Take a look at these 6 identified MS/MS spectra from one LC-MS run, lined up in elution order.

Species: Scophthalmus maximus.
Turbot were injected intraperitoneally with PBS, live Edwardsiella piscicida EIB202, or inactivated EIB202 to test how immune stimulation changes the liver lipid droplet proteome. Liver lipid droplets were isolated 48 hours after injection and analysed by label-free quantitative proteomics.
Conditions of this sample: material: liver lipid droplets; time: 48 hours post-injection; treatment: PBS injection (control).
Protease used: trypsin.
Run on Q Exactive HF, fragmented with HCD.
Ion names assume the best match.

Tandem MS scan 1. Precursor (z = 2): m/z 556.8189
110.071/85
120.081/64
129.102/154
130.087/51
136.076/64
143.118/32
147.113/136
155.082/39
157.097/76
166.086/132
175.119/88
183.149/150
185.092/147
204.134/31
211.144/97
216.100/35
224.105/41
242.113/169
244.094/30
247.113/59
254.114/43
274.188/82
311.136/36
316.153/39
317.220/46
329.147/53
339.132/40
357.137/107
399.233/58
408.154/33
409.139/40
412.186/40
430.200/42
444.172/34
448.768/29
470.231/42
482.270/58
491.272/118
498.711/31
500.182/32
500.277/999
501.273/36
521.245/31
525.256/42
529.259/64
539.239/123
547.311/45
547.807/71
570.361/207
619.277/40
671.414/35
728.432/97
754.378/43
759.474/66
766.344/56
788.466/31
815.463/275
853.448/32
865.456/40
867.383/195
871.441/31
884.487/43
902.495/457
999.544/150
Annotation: 147.113 y1, 317.220 y3, 570.361 y6, 671.414 y7, 728.432 y8, 815.463 y9, 902.495 y10, 999.544 y11, 500.277 y11^2, 211.144 b2, 129.102 y1-H2O, 130.087 y1-NH3, 399.233 y9-H2O^2, 884.487 y10-H2O, 491.272 y11-H2O^2, 183.149 a2, 155.082 int PG, 157.097 int GV, 185.092 int PS, 329.147 int PSSG
Top candidate: IPSSGTPGVAVK
Certainty: near certain, 99%
Other contenders: -
Calculated monoisotopic mass: 1111.6237 Da
Mass error: -0.4 ppm
Backbone bonds with an ion: 8 of 11

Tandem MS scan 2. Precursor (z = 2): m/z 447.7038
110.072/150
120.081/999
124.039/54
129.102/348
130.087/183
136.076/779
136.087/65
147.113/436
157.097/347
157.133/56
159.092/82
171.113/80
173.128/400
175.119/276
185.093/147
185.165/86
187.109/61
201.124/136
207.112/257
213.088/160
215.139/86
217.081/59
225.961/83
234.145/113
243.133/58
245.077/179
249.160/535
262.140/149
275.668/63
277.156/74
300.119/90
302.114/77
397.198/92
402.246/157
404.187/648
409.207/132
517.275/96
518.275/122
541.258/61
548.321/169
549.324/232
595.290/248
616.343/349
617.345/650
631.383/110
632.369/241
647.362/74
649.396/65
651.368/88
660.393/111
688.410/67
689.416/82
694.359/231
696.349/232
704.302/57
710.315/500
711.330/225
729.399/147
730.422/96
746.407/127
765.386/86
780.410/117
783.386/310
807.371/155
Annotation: 147.113 y1, 262.140 y2, 409.207 y3, 595.290 y4, 710.315 y5, 807.371 y6, 404.187 y6^2, 185.093 b2, 300.119 b3, 129.102 y1-H2O, 130.087 y1-NH3, 157.097 a2, 120.081 F immonium, 159.092 W immonium
Top candidate: SPDWFDK
Certainty: near certain, 99%
Other contenders: -
Calculated monoisotopic mass: 893.3919 Da
Mass error: +1.2 ppm
Backbone bonds with an ion: 6 of 6

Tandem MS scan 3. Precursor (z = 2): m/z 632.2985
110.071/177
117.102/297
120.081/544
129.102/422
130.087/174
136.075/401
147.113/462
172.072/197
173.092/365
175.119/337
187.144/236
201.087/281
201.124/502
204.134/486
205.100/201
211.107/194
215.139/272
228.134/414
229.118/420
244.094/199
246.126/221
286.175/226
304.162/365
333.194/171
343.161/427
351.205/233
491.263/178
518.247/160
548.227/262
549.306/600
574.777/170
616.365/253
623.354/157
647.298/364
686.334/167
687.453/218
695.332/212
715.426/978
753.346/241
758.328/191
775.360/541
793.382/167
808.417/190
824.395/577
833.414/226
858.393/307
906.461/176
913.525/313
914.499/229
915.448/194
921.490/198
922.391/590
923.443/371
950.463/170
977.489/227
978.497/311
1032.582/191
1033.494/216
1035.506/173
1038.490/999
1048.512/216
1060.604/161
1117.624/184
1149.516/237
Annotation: 175.119 y1, 304.162 y2, 548.227 y4, 647.298 y5, 775.360 y6, 922.391 y7, 518.247 y8^2, 574.777 y9^2, 229.118 b2, 758.328 y6-NH3, 858.393 y7-CH4SO, 211.107 b2-H2O, 201.124 a2
Top candidate: DLIM(ox)QVEDER
Certainty: near certain, 99%
Other contenders: -
Calculated monoisotopic mass: 1262.5813 Da
Mass error: +0.9 ppm
Backbone bonds with an ion: 8 of 9
Likely interfering peptide: RFVNVVPTFGK/2 at m/z 632.36, with 147.113 y1, 204.134 y2, 351.205 y3, 549.306 y5, 715.426 b6, 913.525 b8

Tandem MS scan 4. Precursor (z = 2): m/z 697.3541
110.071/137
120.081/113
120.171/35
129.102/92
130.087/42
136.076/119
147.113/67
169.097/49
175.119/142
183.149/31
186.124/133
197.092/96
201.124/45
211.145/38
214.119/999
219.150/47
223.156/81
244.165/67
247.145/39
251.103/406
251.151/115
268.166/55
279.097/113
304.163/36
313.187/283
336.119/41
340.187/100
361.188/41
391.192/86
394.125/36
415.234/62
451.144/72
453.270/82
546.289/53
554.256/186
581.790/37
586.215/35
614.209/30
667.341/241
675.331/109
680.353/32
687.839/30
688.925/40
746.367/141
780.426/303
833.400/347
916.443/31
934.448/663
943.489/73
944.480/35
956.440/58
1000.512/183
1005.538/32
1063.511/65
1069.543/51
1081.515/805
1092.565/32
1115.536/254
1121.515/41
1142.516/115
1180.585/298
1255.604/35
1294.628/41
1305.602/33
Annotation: 175.119 y1, 304.163 y2, 546.289 y4, 675.331 y5, 746.367 y6, 833.400 y7, 934.448 y8, 1081.515 y9, 1180.585 y10, 1294.628 y11, 214.119 b2, 313.187 b3, 916.443 y8-H2O, 1063.511 y9-H2O, 581.790 y10-H2O^2, 197.092 b2-NH3, 186.124 a2, 219.150 int VF-CO, 247.145 int VF, 361.188 int NVF, 120.081 F immonium
Top candidate: VNVFTSAEELER
Certainty: near certain, 99%
Other contenders: -
Calculated monoisotopic mass: 1392.6885 Da
Mass error: +3.7 ppm
Backbone bonds with an ion: 10 of 11
Likely interfering peptide: DYDGYLLYSER/2 at m/z 697.31, with 279.097 b2, 391.192 y3, 394.125 b3, 451.144 b4, 554.256 y4, 614.209 b5, 667.341 y5, 780.426 y6, 943.489 y7, 1000.512 y8, 1115.536 y9

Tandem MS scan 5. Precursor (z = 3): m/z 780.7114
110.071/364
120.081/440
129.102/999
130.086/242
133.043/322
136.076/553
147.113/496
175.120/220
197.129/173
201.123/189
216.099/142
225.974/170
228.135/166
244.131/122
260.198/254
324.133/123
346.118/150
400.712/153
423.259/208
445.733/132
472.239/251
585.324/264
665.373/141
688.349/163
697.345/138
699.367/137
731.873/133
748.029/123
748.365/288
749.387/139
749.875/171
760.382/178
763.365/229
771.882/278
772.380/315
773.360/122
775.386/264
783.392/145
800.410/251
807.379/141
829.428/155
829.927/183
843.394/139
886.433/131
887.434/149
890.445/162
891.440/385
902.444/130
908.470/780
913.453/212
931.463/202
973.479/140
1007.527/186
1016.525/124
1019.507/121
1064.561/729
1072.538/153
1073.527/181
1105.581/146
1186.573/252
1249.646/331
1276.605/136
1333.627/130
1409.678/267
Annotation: 147.113 y1, 260.198 y2, 423.259 y3, 908.470 y7, 1007.527 y8, 1064.561 y9, 1249.646 y11, 1409.678 y12, 244.131 b2, 472.239 b4, 585.324 b5, 699.367 b6, 800.410 b7, 400.712 b7^2, 931.463 b8, 129.102 y1-H2O, 130.086 y1-NH3, 890.445 y7-H2O, 891.440 y7-NH3, 445.733 y7-H2O^2, 783.392 b7-NH3, 913.453 b8-H2O, 216.099 int NT, 228.135 int IN, 346.118 int C(cam)GQ, 133.043 C(cam) immonium, 136.076 Y immonium
Top candidate: DKEVINTMC(cam)GQGVQDLEYLK
Certainty: near certain, 99%
Other contenders: -
Calculated monoisotopic mass: 2339.1137 Da
Mass error: -0.6 ppm
Backbone bonds with an ion: 13 of 19

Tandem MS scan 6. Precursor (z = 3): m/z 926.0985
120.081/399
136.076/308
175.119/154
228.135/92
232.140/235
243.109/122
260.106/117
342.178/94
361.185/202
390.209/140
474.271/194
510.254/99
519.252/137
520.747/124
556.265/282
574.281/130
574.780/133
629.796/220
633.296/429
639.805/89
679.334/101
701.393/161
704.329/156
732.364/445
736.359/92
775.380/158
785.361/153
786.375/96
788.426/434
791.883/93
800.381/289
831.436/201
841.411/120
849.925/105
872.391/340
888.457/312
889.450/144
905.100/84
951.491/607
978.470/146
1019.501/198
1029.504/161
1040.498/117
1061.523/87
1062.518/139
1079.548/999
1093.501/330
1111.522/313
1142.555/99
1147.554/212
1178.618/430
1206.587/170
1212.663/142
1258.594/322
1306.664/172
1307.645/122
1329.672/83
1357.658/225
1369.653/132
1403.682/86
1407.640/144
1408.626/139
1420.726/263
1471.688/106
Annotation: 175.119 y1, 390.209 y3, 519.252 y4, 633.296 y5, 732.364 y6, 831.436 y7, 978.470 y8, 1093.501 y9, 1206.587 y10, 1369.653 y11, 704.329 b6, 775.380 b7, 888.457 b8, 1019.501 b9, 510.254 b9^2, 1147.554 b10, 574.281 b10^2, 639.805 b11^2, 1407.640 b12, 136.076 Y immonium, 574.780 b10^2 13C
Top candidate: GRPTYEALMQMEYLDM(ox)VVNESQR
Certainty: near certain, 99%
Other contenders: -
Calculated monoisotopic mass: 2775.2666 Da
Mass error: +2.5 ppm
Backbone bonds with an ion: 16 of 22